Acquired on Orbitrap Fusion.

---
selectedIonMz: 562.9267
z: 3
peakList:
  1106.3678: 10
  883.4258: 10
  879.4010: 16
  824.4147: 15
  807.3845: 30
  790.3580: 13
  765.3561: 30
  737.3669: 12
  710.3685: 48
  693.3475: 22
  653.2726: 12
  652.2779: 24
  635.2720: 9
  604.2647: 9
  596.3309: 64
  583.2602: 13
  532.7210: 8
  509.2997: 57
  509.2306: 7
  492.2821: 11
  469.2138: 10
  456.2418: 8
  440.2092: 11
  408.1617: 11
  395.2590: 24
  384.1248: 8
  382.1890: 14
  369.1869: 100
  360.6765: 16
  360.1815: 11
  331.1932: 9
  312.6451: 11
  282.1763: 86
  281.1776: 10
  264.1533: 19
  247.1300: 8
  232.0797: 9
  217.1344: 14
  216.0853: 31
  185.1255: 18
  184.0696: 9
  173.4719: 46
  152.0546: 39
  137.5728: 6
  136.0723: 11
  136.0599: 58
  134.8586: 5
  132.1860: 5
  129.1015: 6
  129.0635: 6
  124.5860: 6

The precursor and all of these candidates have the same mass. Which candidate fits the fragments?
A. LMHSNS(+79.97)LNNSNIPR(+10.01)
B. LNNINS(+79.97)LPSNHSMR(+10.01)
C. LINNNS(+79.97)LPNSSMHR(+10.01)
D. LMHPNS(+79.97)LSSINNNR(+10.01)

LMHSNS(+79.97)LNNSNIPR(+10.01), choice A. Matched b and y ions stand at 11 for A, 1 for B, 1 for C and 3 for D.

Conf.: 95%
Matched peaks:
185.1255 → y1
217.1344 → a2
282.1763 → y2
382.1890 → b3
395.2590 → y3
440.2092 → b8-H3PO4^2+
469.2138 → b4
492.2821 → y4-NH3
509.2997 → y4
583.2602 → b5
596.3309 → y5
652.2779 → b6-H3PO4
653.2726 → y11^2+
693.3475 → y6-NH3
710.3685 → y6
765.3561 → b7-H3PO4
807.3845 → y7-NH3
824.4147 → y7
879.4010 → b8-H3PO4